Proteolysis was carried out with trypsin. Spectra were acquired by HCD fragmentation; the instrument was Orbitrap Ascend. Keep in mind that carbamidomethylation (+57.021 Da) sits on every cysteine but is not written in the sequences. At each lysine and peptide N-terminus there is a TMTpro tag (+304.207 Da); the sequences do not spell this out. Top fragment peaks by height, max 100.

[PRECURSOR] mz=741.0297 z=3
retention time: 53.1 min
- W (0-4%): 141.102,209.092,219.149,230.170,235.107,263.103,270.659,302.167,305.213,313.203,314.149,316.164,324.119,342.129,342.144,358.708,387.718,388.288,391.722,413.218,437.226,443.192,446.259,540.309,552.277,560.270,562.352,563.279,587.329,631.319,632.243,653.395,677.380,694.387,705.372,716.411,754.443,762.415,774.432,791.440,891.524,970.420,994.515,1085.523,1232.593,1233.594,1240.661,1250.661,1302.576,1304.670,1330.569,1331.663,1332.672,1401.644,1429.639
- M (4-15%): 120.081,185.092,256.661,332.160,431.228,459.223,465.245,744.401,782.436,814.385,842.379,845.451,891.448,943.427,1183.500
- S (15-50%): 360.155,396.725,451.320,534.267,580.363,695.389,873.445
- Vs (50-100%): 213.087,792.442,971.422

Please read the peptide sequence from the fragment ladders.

Charge 3+ and m/z 741.0297 put the neutral mass of the precursor at 2220.067 Da.

Stepping through the y ions from the C-terminus, beginning from water plus a proton (19.018):
y1 451.320: +432.302 = K(+304.21)
y2 580.363: +129.043 = E
y3 695.389: +115.026 = D
y4 792.442: +97.053 = P
y? 1250.661: +458.219 = a stretch that the mass alone does not identify
MH+ - last y ion: 970.41 = a stretch that the mass alone does not identify

The b series is read from the N-terminus and starts from a proton (1.007):
b1 465.245: +464.238 = C(+57.02) with the terminal +304.21
b2 632.243: +166.998 = S(+79.97)
b4 842.379: +210.136 = a gap, perhaps L/I + P
b5 971.422: +129.043 = E
b7 1183.500: +212.078 = a gap, perhaps D + P
b8 1330.569: +147.069 = F
b9 1429.639: +99.070 = V

Partial sequence: CS[+79.9663][gap 210.136]E[gap 212.078]FVPDEK.

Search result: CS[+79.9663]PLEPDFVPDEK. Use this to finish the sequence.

- PL: calculated 210.137, observed 210.136
- PD: calculated 212.080, observed 212.078
Whole peptide: calculated 2220.067 Da, measured 2220.067.

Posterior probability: 99%
Peak annotations: 120.081 -> Imm-F, 185.092 -> internal-PD-CO, 213.087 -> internal-PD, 235.107 -> internal-DF-CO, 263.103 -> internal-DF, 305.213 -> whole tag, 324.119 -> internal-EPD-H2O, 342.129 -> internal-EPD, 360.155 -> internal-PDF, 387.718 -> y4-H2O²⁺, 396.725 -> y4²⁺, 446.259 -> y5²⁺, 451.320 -> y1, 459.223 -> internal-PDFV, 465.245 -> b1, 534.267 -> b2-H3PO4, 562.352 -> y2-H2O, 580.363 -> y2, 631.319 -> b3-H3PO4, 632.243 -> b2, 677.380 -> y3-H2O, 695.389 -> y3, 744.401 -> b4-H3PO4, 774.432 -> y4-H2O, 792.442 -> y4, 814.385 -> a4, 842.379 -> b4, 873.445 -> b5-H3PO4, 943.427 -> a5, 971.422 -> b5, 1085.523 -> b7-H3PO4, 1183.500 -> b7, 1232.593 -> b8-H3PO4, 1233.594 -> b8-H3PO4 13C, 1250.661 -> y8, 1302.576 -> a8, 1330.569 -> b8, 1331.663 -> b9-H3PO4, 1332.672 -> b9-H3PO4 13C, 1401.644 -> a9, 1429.639 -> b9